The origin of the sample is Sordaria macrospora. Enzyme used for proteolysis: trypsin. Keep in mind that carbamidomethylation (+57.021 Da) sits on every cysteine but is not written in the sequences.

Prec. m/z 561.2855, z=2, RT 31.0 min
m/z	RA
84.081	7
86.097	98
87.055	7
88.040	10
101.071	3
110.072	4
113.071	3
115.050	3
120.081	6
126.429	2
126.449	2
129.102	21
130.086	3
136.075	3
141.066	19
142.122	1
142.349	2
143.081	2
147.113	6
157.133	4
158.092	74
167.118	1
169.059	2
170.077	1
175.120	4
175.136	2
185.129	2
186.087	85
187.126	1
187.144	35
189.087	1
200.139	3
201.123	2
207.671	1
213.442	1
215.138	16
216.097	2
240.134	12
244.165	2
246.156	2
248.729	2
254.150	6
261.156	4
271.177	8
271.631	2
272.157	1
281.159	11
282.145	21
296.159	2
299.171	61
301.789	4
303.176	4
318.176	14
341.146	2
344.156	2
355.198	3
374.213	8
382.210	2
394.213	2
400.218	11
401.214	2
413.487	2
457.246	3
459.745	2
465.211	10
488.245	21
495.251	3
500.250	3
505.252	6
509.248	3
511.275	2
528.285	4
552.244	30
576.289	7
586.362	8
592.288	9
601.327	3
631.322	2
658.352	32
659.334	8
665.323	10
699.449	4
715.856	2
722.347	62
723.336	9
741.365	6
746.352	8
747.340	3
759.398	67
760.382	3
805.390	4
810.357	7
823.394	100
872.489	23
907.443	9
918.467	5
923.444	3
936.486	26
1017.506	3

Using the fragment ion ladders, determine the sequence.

Precursor neutral mass is 1120.556 Da (m/z 561.2855, charge state 2+).

The y series is read from the C-terminus and starts from water plus a proton (19.018):
y1 147.113: +128.095 = K
y? 261.156: +114.043 = possibly N, or G + G
y? 318.176: +57.020 = G
y? 465.211: +147.035 = M(+15.99)
y? 552.244: +87.033 = S
y? 665.323: +113.079 = L/I
y? 722.347: +57.024 = G
y? 823.394: +101.047 = T
y? 936.486: +113.092 = L/I
Subtract the last y ion from the whole peptide (MH+): 185.08 = a mass that would fit A + N, or G + Q

In the b series, reading runs from the N-terminus and begins at a proton (1.007):
b2 186.087: +185.080 = a mass that would fit A + N, or G + Q
b3 299.171: +113.084 = L/I
b4 400.218: +101.047 = T
b5 457.246: +57.028 = G

Partial sequence: [185.080]LTGLSM(ox)G[114.043]K. Any L could be I.

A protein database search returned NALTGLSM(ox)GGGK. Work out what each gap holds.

NA weighs 185.080, for the gap of 185.080.
GG weighs 114.043, for the gap of 114.043.
The whole peptide comes to 1120.555 Da, against 1120.556 measured.

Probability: 0.99
Fragment assignments:
147.113 → y1
261.156 → y3
318.176 → y4
465.211 → y5
552.244 → y6
665.323 → y7
722.347 → y8
823.394 → y9
936.486 → y10
186.087 → b2
299.171 → b3
400.218 → b4
457.246 → b5
129.102 → y1-H2O
130.086 → y1-NH3
401.214 → y5-CH4SO
488.245 → y6-CH4SO
601.327 → y7-CH4SO
658.352 → y8-CH4SO
759.398 → y9-CH4SO
805.390 → y9-H2O
918.467 → y10-H2O
495.251 → y11-H2O(2+)
169.059 → b2-NH3
281.159 → b3-H2O
282.145 → b3-NH3
382.210 → b4-H2O
87.055 → a1
158.092 → a2
271.177 → a3
115.050 → internal GG
157.133 → internal AL-CO
185.129 → internal AL
187.144 → internal LT-CO
201.123 → internal LS
215.138 → internal LT
84.081 → imm(K-NH3)
86.097 → imm(L/I)
Probable second peptide in the scan: AKDGAGSATLSM(ox)AMAGAR, charge 3, m/z 561.27; its peaks: y1 175.120, b2 200.139, y2 246.156, y3 303.176, y4 374.213, y5 505.252, y6 576.289, y8 810.357, y9 923.444